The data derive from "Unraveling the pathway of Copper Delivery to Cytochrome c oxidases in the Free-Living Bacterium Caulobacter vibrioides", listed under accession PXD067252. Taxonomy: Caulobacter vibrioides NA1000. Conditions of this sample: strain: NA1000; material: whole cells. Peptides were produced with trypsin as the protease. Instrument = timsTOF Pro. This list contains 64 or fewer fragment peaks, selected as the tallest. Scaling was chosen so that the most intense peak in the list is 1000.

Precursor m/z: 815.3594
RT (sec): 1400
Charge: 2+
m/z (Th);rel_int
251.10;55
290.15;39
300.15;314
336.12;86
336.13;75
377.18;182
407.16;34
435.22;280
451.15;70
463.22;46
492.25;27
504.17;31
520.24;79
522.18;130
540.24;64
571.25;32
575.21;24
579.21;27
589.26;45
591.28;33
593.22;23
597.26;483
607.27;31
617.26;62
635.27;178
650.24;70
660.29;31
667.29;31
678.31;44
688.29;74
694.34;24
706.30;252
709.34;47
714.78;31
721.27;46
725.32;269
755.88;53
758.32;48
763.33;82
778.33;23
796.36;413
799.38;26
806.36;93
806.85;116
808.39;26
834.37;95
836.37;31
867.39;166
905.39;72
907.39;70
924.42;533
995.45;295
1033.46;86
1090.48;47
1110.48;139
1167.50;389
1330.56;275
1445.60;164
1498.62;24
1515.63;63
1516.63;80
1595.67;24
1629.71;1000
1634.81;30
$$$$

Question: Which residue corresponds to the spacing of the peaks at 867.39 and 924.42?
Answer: Subtraction gives 57.03, which matches the residue mass of glycine (G) (57.02).

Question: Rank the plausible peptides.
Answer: LADYGDAGAAQGYSDR 0.99

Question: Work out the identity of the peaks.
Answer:
* 251.10 = internal-YS
* 290.15 = y2
* 300.15 = b3
* 336.12 = internal-DYG
* 377.18 = y3
* 407.16 = internal-ADYG
* 435.22 = a4
* 451.15 = internal-DYGD
* 463.22 = b4
* 492.25 = a5
* 520.24 = b5
* 540.24 = y4
* 597.26 = y5
* 607.27 = a6
* 617.26 = b6-H2O
* 635.27 = b6
* 678.31 = a7
* 688.29 = b7-H2O
* 706.30 = b7
* 714.78 = y14-NH3++
* 725.32 = y6
* 763.33 = b8
* 796.36 = y7
* 806.36 = precursor-H2O++
* 806.85 = precursor-NH3++
* 834.37 = b9
* 867.39 = y8
* 905.39 = b10
* 907.39 = y9-NH3
* 924.42 = y9
* 995.45 = y10
* 1033.46 = b11
* 1090.48 = b12
* 1110.48 = y11
* 1167.50 = y12
* 1330.56 = y13
* 1445.60 = y14
* 1498.62 = y15-H2O
* 1516.63 = y15
* 1629.71 = precursor